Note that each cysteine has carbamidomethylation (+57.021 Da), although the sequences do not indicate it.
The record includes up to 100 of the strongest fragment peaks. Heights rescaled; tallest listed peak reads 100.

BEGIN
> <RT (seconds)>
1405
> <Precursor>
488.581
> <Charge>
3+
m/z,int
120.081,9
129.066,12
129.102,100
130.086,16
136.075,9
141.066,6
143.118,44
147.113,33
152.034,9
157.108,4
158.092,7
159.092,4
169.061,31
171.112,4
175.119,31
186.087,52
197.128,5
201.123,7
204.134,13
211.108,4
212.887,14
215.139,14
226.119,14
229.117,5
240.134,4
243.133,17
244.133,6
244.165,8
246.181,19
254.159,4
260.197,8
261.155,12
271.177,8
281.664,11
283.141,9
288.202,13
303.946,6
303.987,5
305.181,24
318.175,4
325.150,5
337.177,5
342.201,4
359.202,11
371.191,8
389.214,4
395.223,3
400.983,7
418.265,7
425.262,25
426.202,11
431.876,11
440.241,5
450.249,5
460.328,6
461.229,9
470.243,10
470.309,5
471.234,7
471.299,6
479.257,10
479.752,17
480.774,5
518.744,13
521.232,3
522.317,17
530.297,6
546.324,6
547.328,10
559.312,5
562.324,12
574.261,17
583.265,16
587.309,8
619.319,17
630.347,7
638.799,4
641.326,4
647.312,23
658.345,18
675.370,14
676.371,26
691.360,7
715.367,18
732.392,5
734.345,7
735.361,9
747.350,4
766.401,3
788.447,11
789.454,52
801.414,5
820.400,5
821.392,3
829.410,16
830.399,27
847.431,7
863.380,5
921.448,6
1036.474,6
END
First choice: GIKEDTEEHHLR (secure)
Modifications: none
Elemental formula: C61H98N20O22
Calculated monoisotopic mass: 1462.7165 Da
Intensity explained: 23%
Bonds covered: 10 of 11
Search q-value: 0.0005
Precursor neutral mass: 1462.721 Da
Cleavage: one end was not made by the enzyme
Interpreted peaks:
143.118 → a(2)
175.119 → y(1)
425.262 → y(3)
647.312 → y(10)^2
574.261 → y(9)-H2O^2
583.265 → y(9)^2
288.202 → y(2)
518.744 → y(8)^2
562.324 → y(4)
431.876 → y(10)^3
281.664 → y(4)^2
461.229 → y(7)^2
271.177 → y(2)-NH3
691.360 → y(5)
158.092 → y(1)-NH3
921.448 → y(7)
1036.474 → y(8)
820.400 → y(6)
337.177 → y(5)-H2O^2
157.108 → y(1)-H2O
638.799 → y(10)-NH3^2
171.112 → b(2)

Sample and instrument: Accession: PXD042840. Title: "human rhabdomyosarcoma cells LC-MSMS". Sample origin: Homo sapiens. Sample conditions: run type: blank. Proteins were proteolysed with trypsin. Note that the data were acquired on Q Exactive HF with HCD fragmentation.